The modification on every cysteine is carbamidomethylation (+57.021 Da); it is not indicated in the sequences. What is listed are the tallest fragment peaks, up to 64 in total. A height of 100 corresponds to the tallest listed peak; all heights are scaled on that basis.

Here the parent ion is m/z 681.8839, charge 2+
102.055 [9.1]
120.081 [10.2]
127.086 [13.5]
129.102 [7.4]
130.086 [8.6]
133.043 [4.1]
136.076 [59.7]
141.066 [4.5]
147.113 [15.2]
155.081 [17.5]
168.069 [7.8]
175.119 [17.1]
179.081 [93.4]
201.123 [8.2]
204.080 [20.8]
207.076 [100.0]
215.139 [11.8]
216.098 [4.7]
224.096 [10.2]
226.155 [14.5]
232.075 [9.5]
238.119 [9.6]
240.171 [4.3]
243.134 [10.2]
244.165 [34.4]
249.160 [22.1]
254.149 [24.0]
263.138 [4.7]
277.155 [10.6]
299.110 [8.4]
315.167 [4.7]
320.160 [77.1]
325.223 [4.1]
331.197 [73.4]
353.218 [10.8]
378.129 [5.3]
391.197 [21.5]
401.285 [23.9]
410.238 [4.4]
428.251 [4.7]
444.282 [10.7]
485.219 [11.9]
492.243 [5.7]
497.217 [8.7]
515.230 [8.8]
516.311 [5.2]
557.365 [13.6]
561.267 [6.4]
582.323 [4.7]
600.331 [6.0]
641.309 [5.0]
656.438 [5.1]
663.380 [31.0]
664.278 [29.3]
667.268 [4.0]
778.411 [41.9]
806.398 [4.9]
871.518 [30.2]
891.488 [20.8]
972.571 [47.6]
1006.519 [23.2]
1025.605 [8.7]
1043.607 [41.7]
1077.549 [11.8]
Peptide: (+43.01)-YLATSQVLLSPK - very likely
Modifications: carbamylation on the N-terminus
Formula: C62H103N15O19
Calculated monoisotopic mass: 1361.7555 Da
Error: -1.6 ppm
Share of listed intensity explained: 62%
Bond coverage: 10 of 11
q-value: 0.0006
Protein's organism: Mus musculus
Annotation:
| m/z | ion |
|---|---|
| 129.10 | y(1)-H2O |
| 130.09 | y(1)-NH3 |
| 136.08 | imm. Y |
| 147.11 | y(1) |
| 179.08 | a(1) |
| 201.12 | internal-LS |
| 207.08 | b(1) |
| 216.10 | internal-SQ |
| 226.16 | y(2)-H2O |
| 244.17 | y(2) |
| 315.17 | internal-SQV |
| 320.16 | b(2) |
| 331.20 | y(3) |
| 391.20 | b(3) |
| 428.25 | internal-SQVL |
| 444.28 | y(4) |
| 492.24 | b(4) |
| 557.37 | y(5) |
| 561.27 | b(5)-H2O |
| 656.44 | y(6) |
| 778.41 | a(7) |
| 806.40 | b(7) |
| 871.52 | y(8) |
| 972.57 | y(9) |
| 1025.61 | y(10)-H2O |
| 1043.61 | y(10) |

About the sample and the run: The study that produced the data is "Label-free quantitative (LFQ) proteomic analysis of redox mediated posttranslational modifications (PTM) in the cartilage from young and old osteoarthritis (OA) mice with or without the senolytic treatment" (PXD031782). The analysed material came from Mus musculus. The study asks whether intra-articular senolytic treatment (UBX0101, a p53/MDM2 interaction inhibitor) changes oxidative post-translational modifications (advanced glycation and lipoxidation end products) and protein abundance in knee joint cartilage of young and aged mice with surgically induced osteoarthritis. Young (10 week) and aged (19 month) male mice received anterior cruciate ligament transection and then vehicle or UBX0101 injections, and cartilage proteins were analysed by label-free proteomics. The sample: strain: C57BL/6; material: knee joint cartilage; health: osteoarthritis (anterior cruciate ligament transection). Enzyme used for proteolysis: trypsin. Measured on Q Exactive HF.